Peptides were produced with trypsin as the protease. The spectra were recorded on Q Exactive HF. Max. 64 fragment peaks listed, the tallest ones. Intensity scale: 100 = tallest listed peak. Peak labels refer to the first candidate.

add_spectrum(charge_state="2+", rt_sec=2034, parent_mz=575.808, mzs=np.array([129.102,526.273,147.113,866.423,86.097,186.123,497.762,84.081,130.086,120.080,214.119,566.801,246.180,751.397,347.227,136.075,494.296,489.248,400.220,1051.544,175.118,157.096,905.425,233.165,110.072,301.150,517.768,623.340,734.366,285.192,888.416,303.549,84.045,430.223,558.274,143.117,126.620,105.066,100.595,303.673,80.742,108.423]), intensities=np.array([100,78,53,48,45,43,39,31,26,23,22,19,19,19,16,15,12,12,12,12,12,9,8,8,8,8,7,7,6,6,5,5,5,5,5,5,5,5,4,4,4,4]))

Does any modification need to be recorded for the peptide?
No, nothing to report.

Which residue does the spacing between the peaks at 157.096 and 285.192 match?
Peak-to-peak difference 128.096; matches lysine (K), residue mass 128.095.

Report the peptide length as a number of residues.
A total of 10 residues.

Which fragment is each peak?
84.05 imm(E-H2O), 84.08 imm(K-NH3), 120.08 imm(F), 129.10 a_2+, 130.09 y_1-NH3+, 147.11 y_1+, 157.10 b_2+, 186.12 internal-GK, 246.18 y_2+, 285.19 b_3+, 301.15 internal-GKD, 347.23 y_3+, 400.22 b_4+, 489.25 y_8-NH3++, 494.30 y_4+, 497.76 y_8++, 526.27 y_9++, 566.80 precursor-H2O++, 623.34 y_5+, 734.37 y_6-NH3+, 751.40 y_6+, 866.42 y_7+, 888.42 b_8-NH3+, 905.43 b_8+, 1051.54 y_9+

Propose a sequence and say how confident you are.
{"VGKDQEFTVK": "99%"}

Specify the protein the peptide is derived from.
Filamin A (FLNA, F1N169), residues 985 to 994 (not unique: other genes encoding it, 1).

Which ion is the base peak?
The ion a_2+ gives the peak at m/z 129.102; it corresponds to the first 2 residues (VG), charge 1+, minus CO.